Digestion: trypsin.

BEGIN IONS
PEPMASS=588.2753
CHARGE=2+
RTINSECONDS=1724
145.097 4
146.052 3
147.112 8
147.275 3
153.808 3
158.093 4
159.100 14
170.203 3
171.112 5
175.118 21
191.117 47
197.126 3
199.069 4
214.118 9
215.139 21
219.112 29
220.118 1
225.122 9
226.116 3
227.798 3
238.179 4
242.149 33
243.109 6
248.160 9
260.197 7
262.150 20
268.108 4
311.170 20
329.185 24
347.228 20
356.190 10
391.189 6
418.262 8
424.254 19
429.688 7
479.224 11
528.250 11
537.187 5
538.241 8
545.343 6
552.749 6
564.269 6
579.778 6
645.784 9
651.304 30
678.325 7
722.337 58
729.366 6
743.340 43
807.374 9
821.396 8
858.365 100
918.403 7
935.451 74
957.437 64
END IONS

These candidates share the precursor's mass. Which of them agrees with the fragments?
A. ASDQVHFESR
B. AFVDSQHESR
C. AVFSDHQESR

Answer: B
Totals of matched b and y ions: 4 for A, 11 for B and 7 for C.

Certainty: 99%
Fragment ions:
y1 +R 175.12
y2 +S 262.15
y3 +E 391.19
y4 +H 528.25
y6 +SQ 743.34
y7 +D 858.37
y7²⁺ 429.69
y8 +V 957.44
y8²⁺ 479.22
y9²⁺ +F 552.75
b2 +AF 219.11
y1-NH3 158.09
a2 191.12